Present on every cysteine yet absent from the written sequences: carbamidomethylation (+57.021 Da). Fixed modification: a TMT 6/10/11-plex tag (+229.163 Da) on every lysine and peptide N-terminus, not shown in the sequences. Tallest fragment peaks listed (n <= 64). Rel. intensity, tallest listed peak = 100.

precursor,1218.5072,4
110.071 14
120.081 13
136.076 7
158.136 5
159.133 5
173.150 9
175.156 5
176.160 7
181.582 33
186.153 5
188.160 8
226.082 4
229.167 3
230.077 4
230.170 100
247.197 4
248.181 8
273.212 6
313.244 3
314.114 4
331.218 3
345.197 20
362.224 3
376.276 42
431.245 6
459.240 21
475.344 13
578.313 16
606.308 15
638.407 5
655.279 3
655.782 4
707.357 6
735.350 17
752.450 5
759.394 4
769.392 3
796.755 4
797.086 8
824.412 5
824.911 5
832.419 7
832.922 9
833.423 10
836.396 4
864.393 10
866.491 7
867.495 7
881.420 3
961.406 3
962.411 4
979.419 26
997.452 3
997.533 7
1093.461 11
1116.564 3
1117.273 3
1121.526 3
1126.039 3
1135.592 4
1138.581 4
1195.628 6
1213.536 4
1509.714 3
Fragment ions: imm H = 110.071 | imm F = 120.081 | imm Y = 136.076 | internal DN = 230.077 | intact tag = 230.170 | b1 = 345.197 | y1 = 376.276 | a2 = 431.245 | b2 = 459.240 | y2 = 475.344 | a3 = 578.313 | b3 = 606.308 | y3 = 638.407 | a4 = 707.357 | b4 = 735.350 | y4 = 752.450 | y11 2+ = 832.419 | y11 2+ M+1 = 832.922 | y11 2+ M+2 = 833.423 | a5 = 836.396 | b5 = 864.393 | y5 = 866.491 | y5 M+1 = 867.495 | y12-NH3 2+ = 881.420 | b6-H2O = 961.406 | b6 = 979.419 | y6 = 997.533 | b7 = 1093.461
Likeliest peptide: DNFEEDNFS[Phospho]QDNELS[Phospho]DIS[Phospho]S[Phospho]KDNRCVHMNNYVK (moderate, 80%) or something unlisted (very low, 20%)
Precursor neutral mass: 4870.000 Da

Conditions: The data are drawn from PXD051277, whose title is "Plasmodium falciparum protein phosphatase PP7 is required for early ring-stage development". The sample material stems from Plasmodium falciparum 3D7. Saponin-lysed schizont pellets, urea lysis, LysC/trypsin digestion, TMT10plex labelling and pooling, SMOAC (TiO2 then Fe-NTA) phosphopeptide enrichment, basic reversed-phase fractionation; Orbitrap Eclipse with HCD MS2 or SPS-MS3 acquisition. Experimental condition: strain: 3D7 DiCre PP7-HA:loxP; material: schizonts (saponin-lysed parasite pellet); medium: RPMI 1640 with Albumax II in human erythrocytes; extract: SMOAC phosphopeptide enrichment, basic reversed-phase fractionation; tmt channels: vehicle (DMSO) vs rapamycin-induced PP7 disruption, 5 each; fraction: fraction 4. Protease used: trypsin. Fragment spectra were generated by HCD and measured on Orbitrap Eclipse.